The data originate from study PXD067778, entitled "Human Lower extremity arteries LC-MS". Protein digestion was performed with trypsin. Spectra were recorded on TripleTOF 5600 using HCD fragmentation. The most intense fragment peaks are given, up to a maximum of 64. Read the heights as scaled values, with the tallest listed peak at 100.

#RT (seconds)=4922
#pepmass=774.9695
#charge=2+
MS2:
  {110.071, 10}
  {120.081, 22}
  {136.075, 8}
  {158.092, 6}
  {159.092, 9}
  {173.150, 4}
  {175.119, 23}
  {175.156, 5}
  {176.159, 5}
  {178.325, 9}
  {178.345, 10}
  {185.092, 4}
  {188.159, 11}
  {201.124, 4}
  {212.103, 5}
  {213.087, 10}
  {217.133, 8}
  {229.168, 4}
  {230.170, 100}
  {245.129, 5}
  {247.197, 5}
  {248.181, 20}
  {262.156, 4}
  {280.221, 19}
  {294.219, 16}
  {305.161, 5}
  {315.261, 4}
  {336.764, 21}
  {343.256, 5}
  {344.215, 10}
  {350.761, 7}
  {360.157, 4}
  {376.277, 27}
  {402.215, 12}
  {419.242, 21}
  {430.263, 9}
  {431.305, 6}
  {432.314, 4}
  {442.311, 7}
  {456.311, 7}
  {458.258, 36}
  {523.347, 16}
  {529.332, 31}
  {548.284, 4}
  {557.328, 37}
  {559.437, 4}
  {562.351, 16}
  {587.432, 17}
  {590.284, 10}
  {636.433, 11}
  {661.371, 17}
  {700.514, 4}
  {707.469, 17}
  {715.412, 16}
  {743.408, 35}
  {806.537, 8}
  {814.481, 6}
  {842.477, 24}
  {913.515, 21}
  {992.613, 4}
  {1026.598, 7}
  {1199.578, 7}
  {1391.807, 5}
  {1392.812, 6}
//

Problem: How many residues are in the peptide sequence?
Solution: Its length is 10 residues.

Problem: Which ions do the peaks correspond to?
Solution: 376.277 -> y1, 523.347 -> y2, 636.433 -> y3, 707.469 -> y4, 806.537 -> y5, 992.613 -> y6, 344.215 -> b2, 458.258 -> b3, 557.328 -> b4, 743.408 -> b5, 842.477 -> b6, 913.515 -> b7, 1026.598 -> b8, 430.263 -> a3, 529.332 -> a4, 715.412 -> a5, 814.481 -> a6, 120.081 -> Imm-F, 159.092 -> Imm-W, 230.170 -> intact tag

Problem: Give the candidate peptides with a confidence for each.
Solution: (tmt)-GGNVWVALFK(tmt) 99%
Probable second peptide in the scan: (tmt)-K(tmt)IPNPDFFEDLEPFR, charge 3, m/z 774.76; its peaks: 175.119 -> y1, 419.242 -> y3, 548.284 -> y4, 661.371 -> y5, 700.514 -> b2, 1199.578 -> y9